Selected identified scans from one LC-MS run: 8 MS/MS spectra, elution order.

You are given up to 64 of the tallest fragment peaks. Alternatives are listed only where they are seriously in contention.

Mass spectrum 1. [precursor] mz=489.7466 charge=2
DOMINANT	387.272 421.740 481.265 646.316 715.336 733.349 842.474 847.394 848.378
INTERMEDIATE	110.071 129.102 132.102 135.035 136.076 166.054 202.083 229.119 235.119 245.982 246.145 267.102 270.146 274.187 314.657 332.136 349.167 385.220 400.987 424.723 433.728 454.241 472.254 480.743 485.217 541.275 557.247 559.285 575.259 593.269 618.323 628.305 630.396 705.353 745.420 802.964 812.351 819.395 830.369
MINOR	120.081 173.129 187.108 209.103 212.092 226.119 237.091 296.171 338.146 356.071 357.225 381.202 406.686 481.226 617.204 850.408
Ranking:
1. REVSSSSNL: 0.99
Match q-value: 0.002
Matched peaks: y(1) (132.102) | y(2) (246.145) | b(3) (385.220) | b(4) (472.254) | b(5) (559.285) | b(6) (646.316) | b(7) (733.349) | b(8) (847.394) | y(2)-NH3 (229.119) | b(4)-H2O (454.241) | b(5)-H2O (541.275) | b(6)-H2O (628.305) | b(6)-H2O²⁺ (314.657) | b(7)-H2O (715.336) | b(8)-NH3 (830.369) | a(3) (357.225) | a(6) (618.323) | a(7) (705.353) | a(8) (819.395) | precursor-H2O²⁺ (480.743)
Apparently also in the isolation window: HPDKDVRL (2+, m/z 490.27): b(2) (235.119) | y(3) (387.272) | b(5) (593.269) | y(5) (630.396) | y(6) (745.420) | y(7) (842.474)

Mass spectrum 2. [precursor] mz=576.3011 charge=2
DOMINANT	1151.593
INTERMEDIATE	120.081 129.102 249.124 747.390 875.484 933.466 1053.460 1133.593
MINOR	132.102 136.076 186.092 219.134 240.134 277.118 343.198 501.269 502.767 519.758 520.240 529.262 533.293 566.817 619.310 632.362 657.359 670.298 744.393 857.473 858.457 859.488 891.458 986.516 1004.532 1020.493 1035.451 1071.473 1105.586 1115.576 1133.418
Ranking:
1. FEKDVKGESL: 0.99
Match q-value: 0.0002
Matched peaks: y(1) (132.102) | y(2) (219.134) | y(5) (533.293) | y(6) (632.362) | y(8) (875.484) | y(9) (1004.532) | y(9)²⁺ (502.767) | b(2) (277.118) | b(4) (520.240) | b(5) (619.310) | b(8) (933.466) | b(9) (1020.493) | y(8)-H2O (857.473) | y(8)-NH3 (858.457) | y(9)-H2O (986.516) | a(2) (249.124) | precursor (1151.593) | int KDV (343.198) | imm F (120.081)

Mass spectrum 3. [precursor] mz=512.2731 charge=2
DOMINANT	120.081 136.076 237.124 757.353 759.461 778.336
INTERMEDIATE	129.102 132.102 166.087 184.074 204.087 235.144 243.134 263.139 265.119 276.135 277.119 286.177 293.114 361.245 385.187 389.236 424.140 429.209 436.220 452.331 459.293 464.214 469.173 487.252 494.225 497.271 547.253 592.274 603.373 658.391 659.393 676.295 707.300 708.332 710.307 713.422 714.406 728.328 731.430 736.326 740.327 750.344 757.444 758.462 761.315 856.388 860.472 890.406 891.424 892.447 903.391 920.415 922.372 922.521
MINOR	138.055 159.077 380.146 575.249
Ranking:
1. YEQEITKL: 0.85
2. YEQKITEL: 0.15
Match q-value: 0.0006
Matched peaks (top candidate): y(1) (132.102) | y(3) (361.245) | y(5) (603.373) | y(6) (731.430) | y(7) (860.472) | b(2) (293.114) | b(7) (892.447) | y(6)-H2O (713.422) | y(6)-NH3 (714.406) | a(2) (265.119) | imm Y (136.076)
Apparently also in the isolation window: TYDKGYQF (2+, m/z 511.24): y(1) (166.087) | b(3) (380.146) | b(6) (728.328) | y(6) (757.353) | b(7) (856.388) | y(7) (920.415)

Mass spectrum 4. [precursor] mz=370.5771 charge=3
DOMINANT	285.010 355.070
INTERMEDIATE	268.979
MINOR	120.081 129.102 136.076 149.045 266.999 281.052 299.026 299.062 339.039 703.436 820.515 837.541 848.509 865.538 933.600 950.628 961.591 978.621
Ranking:
1. KRPDRVLLI: 0.90
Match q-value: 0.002
Matched peaks: b(7) (865.538) | b(8) (978.621) | b(7)-NH3 (848.509) | b(8)-NH3 (961.591) | a(7) (837.541) | a(8) (950.628)

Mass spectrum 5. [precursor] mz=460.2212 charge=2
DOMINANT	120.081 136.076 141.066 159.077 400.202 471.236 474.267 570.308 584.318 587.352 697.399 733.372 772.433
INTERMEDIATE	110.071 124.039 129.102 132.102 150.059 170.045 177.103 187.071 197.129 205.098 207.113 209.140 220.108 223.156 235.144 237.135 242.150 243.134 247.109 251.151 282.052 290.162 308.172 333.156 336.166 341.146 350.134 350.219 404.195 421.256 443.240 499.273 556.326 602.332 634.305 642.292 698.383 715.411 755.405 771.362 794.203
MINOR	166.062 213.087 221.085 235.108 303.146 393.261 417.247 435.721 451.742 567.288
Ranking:
1. GEYAVHIM: 0.99
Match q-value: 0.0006
Matched peaks: y(1) (150.059) | y(3) (400.202) | y(4) (499.273) | y(5) (570.308) | y(6) (733.372) | b(2) (187.071) | b(3) (350.134) | a(2) (159.077) | int AVH (308.172) | int VHI (350.219) | int AVHI (421.256) | int YAVH (471.236) | imm H (110.071) | imm Y (136.076)

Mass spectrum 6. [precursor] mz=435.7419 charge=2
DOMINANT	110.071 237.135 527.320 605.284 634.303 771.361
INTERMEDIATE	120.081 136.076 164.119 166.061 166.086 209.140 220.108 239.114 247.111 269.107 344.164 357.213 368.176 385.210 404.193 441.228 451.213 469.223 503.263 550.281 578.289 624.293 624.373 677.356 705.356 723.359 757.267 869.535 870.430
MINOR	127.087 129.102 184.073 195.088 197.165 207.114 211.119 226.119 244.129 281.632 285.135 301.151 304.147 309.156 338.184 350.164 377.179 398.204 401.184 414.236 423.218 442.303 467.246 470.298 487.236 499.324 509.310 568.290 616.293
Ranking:
1. KDILGPPM: 0.90
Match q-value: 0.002
Matched peaks: y(2) (247.111) | y(3) (344.164) | y(4) (401.184) | b(2) (244.129) | b(3) (357.213) | b(4) (470.298) | b(5) (527.320) | b(6) (624.373) | b(2)-H2O (226.119) | b(5)-H2O (509.310) | a(4) (442.303) | a(5) (499.324)

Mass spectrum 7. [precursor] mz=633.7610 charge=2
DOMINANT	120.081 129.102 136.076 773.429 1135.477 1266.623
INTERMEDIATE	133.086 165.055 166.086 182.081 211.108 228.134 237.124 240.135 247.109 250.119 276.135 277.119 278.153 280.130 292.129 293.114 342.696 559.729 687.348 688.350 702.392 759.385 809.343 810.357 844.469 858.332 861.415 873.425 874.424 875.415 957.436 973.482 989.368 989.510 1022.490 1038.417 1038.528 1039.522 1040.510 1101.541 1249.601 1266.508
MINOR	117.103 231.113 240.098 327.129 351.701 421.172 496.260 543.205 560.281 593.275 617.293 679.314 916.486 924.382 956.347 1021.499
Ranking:
1. MPNDSEWEKM: 0.99
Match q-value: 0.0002
Matched peaks: y(2) (278.153) | y(4) (593.275) | y(6) (809.343) | y(7) (924.382) | y(8) (1038.417) | y(9) (1135.477) | b(8) (989.368) | y(9)-NH3²⁺ (559.729) | precursor (1266.508)

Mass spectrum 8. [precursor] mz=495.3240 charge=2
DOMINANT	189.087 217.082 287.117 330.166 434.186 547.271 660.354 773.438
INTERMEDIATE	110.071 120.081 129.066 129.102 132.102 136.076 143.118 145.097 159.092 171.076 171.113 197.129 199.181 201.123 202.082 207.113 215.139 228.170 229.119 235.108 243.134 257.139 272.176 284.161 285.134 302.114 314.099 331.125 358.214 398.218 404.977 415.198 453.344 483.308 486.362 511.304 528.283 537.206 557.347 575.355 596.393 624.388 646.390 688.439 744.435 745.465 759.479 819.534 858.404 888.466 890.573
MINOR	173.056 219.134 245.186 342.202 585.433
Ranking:
1. VASFVKLIL: 0.90
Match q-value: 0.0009
Matched peaks: y(1) (132.102) | y(2) (245.186) | y(4) (486.362) | y(5) (585.433) | y(7) (819.534) | y(8) (890.573) | b(2) (171.113) | b(7) (745.465) | a(2) (143.118) | imm F (120.081)

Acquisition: Species of origin: Homo sapiens. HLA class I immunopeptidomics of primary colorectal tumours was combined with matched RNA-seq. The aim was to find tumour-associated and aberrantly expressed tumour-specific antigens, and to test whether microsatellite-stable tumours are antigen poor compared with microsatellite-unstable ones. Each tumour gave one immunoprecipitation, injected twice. Experimental condition: material: primary tumor tissue (large intestine); clinical group: colorectal adenocarcinoma; extract: HLA class I peptides (W6/32 immunoprecipitation). The peptides were measured without protease digestion. The instrument used was Orbitrap Ascend.